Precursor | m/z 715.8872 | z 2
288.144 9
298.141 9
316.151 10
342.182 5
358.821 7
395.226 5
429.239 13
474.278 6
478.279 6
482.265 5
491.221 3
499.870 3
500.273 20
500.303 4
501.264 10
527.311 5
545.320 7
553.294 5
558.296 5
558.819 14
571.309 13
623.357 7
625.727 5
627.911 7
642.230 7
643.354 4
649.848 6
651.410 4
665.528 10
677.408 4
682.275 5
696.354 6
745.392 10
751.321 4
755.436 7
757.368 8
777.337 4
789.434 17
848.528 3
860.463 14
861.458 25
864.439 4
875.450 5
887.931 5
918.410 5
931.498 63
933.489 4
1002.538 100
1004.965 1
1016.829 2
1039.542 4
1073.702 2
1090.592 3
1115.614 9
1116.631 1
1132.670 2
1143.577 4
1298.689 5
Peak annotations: 474.28 -> y3, 789.43 -> y5, 860.46 -> y6, 931.50 -> y7, 1002.54 -> y8, 1115.61 -> y9, 316.15 -> b3, 429.24 -> b4, 500.27 -> b5, 571.31 -> b6, 757.37 -> b8, 1143.58 -> b10, 1298.69 -> y11-17, 649.85 -> y11-17^2, 298.14 -> b3-18, 482.27 -> b5-18, 553.29 -> b6-18
Shortlist:
#1 DSILAAADK(+72.02)WLR: very likely
Modified residues: lactylation on K9
Formula: C64H103N17O20
Calculated mass: 1429.7565 Da
Error: +2.3 ppm
Bonds covered: 8 of 11
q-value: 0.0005
Protein match: Kynurenine/alpha-aminoadipate aminotransferase, mitochondrial (Aadat, Q9WVM8)
Protein positions: 331-342
Taxon: Mus musculus
Order taken from the database: D1-I3, L11-R12

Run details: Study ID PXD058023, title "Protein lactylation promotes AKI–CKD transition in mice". The sample comes from Mus musculus. Experimental condition: material: kidney. The sample was digested using trypsin. The measurements were made on timsTOF Pro. Charge deconvolution was applied to those fragments whose charge was readable.